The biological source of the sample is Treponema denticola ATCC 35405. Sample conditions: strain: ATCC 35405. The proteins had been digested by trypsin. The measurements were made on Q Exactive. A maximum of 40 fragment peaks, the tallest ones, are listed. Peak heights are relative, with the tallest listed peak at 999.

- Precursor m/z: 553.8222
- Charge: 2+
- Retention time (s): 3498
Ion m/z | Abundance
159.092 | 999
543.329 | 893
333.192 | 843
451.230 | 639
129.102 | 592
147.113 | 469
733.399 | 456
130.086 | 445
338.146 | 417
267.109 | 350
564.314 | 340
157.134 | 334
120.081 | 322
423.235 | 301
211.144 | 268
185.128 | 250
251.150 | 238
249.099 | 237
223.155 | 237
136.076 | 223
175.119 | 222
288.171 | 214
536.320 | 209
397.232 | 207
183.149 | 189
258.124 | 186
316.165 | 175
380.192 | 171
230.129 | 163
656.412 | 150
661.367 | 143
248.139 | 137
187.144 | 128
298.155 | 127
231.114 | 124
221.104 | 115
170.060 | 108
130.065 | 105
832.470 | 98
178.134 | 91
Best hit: IAEHIPIWK
Match probability: 99%
Mods: none; Formula: C54H83N13O12; Backbone bonds with an ion: 6 of 8; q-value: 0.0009; Protein: Pyruvate ferredoxin/flavodoxin oxidoreductase family protein (TDE_0665, Q73PY0); Taxon: Treponema denticola
Annotation: 129.102 = y1-18 | 130.086 = y1-17 | 147.113 = y1 | 157.134 = a2 | 159.092 = imm W | 183.149 = internal-IP-28 | 185.128 = b2 | 211.144 = internal-IP | 223.155 = internal-HI-28 | 249.099 = internal-EH-18 | 251.150 = internal-HI | 267.109 = internal-EH | 316.165 = y2-17 | 333.192 = y2 | 338.146 = internal-AEH | 380.192 = internal-EHI | 423.235 = a4 | 451.230 = b4 | 536.320 = a5 | 543.329 = y4 | 564.314 = b5 | 656.412 = y5 | 661.367 = b6